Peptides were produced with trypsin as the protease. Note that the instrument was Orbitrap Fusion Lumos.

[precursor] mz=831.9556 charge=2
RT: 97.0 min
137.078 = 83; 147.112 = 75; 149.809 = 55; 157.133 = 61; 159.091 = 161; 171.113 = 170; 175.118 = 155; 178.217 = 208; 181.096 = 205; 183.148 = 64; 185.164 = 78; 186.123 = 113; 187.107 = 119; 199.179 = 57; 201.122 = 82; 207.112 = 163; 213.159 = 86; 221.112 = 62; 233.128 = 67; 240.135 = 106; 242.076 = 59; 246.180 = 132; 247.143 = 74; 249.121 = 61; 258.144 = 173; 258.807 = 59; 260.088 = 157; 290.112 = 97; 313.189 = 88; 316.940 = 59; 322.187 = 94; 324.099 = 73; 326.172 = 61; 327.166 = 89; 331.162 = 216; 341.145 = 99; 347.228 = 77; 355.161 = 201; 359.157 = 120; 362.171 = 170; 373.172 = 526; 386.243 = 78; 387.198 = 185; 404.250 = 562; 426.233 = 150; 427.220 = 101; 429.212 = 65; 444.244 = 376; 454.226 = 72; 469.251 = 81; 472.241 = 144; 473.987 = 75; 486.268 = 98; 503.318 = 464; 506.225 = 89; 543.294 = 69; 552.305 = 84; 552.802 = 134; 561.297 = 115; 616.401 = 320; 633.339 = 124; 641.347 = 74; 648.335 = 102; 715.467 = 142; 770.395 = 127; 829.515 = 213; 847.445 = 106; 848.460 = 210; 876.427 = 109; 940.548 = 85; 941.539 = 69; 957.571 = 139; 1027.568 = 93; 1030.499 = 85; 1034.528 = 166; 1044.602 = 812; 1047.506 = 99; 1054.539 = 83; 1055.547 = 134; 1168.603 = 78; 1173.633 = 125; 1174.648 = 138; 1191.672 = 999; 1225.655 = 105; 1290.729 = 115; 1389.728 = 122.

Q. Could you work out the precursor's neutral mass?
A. Subtract 1.00728 from the m/z and multiply the result by 2: 1661.897 Da.

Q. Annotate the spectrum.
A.
- y1, 147.112
- b2, 171.113
- int. VI-CO, 185.164
- int. TV, 201.122
- int. VI, 213.159
- b3-H2O, 240.135
- int. GSD-H2O, 242.076
- y2, 246.180
- int. VF, 247.143
- b3, 258.144
- int. GSD, 260.088
- y3, 347.228
- b4-H2O, 355.161
- int. GSDV, 359.157
- int. DVF, 362.171
- b4, 373.172
- y4-H2O, 386.243
- y4, 404.250
- a5, 444.244
- b5-H2O, 454.226
- b5, 472.241
- y5, 503.318
- y6, 616.401
- y7, 715.467
- y8, 829.515
- y9-NH3, 940.548
- y9, 957.571
- y10-NH3, 1027.568
- y10, 1044.602
- b10, 1047.506
- y11-NH3, 1174.648
- y11, 1191.672
- y12, 1290.729

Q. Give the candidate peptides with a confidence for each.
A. LGSDVFSQNVIVGTVK [high, 99%]
Probably mixed in: YC[Carbamidomethyl]GKPYTYAYGLGLNHFVPDR [z=3] - y1 175.118, b2 324.099, y3 387.198, y4 486.268, y6 770.395, y9 1054.539